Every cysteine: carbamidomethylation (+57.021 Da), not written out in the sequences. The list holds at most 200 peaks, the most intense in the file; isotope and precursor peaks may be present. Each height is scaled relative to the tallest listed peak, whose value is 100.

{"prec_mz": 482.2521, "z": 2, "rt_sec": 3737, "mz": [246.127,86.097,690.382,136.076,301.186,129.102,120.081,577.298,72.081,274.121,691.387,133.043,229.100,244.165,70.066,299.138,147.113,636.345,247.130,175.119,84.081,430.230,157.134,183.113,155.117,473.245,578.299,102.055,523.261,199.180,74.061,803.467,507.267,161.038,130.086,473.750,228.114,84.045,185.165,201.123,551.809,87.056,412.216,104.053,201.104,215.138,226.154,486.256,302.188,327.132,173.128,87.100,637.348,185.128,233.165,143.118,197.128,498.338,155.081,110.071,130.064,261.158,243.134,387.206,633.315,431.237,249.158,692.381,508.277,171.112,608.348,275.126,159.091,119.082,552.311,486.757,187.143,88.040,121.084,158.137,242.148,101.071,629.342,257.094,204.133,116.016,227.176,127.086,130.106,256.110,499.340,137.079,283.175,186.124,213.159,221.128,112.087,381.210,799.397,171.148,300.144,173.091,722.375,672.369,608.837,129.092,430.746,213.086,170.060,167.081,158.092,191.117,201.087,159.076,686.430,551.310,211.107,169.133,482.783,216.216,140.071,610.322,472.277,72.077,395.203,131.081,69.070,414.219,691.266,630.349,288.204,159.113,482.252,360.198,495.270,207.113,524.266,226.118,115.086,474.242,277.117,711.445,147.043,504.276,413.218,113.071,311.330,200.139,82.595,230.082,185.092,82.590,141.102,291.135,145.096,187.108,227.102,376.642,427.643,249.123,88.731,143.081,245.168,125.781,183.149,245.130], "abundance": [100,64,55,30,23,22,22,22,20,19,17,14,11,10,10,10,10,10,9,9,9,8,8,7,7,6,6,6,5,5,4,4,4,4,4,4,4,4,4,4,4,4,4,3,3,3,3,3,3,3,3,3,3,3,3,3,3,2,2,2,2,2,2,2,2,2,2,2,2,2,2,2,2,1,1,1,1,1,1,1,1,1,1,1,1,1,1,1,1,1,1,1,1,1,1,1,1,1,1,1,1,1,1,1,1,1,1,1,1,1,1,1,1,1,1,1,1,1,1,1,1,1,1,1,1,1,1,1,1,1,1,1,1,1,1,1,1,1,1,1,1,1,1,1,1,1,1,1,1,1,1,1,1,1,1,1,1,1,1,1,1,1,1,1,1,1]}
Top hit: CIIFEGPK (0.99)
Formula: C44H70N10O12S; Calculated mass: 962.4895 Da; Precursor error: +0.1 ppm; Intensity explained: 65%; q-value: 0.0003; Measured neutral mass: 962.490 Da; Residues the ladder does not order: none
Matched peaks:
- 246.127: a2
- 86.097: immonium L/I
- 690.382: y6
- 301.186: y3
- 129.102: y1-18
- 120.081: immonium F
- 577.298: y5
- 274.121: b2
- 691.387: y6 13C
- 133.043: a1
- 244.165: y2
- 70.066: immonium P
- 147.113: y1
- 247.130: a2 13C
- 84.081: immonium K-17
- 430.230: y4
- 473.245: prec-18^2
- 578.299: y5 13C
- 102.055: immonium E
- 199.180: int(II-28)
- 803.467: y7
- 130.086: y1-17
- 473.750: prec-18^2 13C
- 84.045: immonium E-18
- 412.216: y4-18
- 226.154: y2-18
- 302.188: y3 13C
- 87.100: immonium L/I 13C
- 233.165: int(IF-28)
- 155.081: int(GP)
- 261.158: int(IF)
- 387.206: b3
- 431.237: y4 13C
- 275.126: b2 13C
- 121.084: immonium F 13C
- 227.176: int(II)
- 127.086: int(GP-28)
- 130.106: y1-18 13C
- 256.110: b2-18
- 283.175: y3-18
- 672.369: y6-18
- 482.252: prec^2
- 277.117: int(FE)
- 413.218: y4-18 13C
- 249.123: int(FE-28)
- 245.168: y2 13C

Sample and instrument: The protein sample was treated with trypsin for digestion.